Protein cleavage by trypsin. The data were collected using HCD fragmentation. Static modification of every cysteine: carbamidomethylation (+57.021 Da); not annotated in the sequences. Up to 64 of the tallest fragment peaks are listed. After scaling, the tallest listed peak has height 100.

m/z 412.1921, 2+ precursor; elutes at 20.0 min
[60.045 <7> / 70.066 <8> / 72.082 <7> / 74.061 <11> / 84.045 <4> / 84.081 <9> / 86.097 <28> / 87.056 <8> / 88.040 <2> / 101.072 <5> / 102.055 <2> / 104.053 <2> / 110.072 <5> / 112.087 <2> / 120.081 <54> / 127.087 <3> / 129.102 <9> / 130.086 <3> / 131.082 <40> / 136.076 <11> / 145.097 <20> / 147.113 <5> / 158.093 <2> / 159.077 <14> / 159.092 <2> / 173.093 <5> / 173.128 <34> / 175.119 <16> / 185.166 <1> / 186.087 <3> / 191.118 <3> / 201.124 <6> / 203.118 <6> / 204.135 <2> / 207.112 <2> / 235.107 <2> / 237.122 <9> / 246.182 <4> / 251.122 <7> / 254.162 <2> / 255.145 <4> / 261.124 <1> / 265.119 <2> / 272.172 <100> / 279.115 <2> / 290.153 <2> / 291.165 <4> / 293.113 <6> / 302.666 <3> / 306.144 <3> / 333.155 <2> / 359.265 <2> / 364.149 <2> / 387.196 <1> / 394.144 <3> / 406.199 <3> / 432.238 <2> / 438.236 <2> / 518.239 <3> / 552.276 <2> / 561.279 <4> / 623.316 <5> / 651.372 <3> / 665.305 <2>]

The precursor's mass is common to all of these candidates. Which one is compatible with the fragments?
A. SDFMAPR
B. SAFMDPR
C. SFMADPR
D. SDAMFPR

B. Per candidate, the matched b and y ions number 2 for A, 8 for B, 4 for C and 2 for D.

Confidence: confident
Explained peaks:
60.045 → a1
70.066 → immonium P
88.040 → immonium D
104.053 → immonium M
112.087 → immonium R-17
120.081 → immonium F
131.082 → a2
158.093 → y1-17
159.077 → b2
175.119 → y1
251.122 → int. FM-28
254.162 → y2-18
255.145 → y2-17
272.172 → y2
279.115 → int. FM
306.144 → b3
333.155 → y5^2
387.196 → y3
394.144 → int. FMD
518.239 → y4
665.305 → y5
Probable second peptide in the scan: SLANFSGK [z=2] - y1 147.113, b2 201.124, y2 204.135, y3 291.165, y4 438.236, y5 552.276, y6 623.316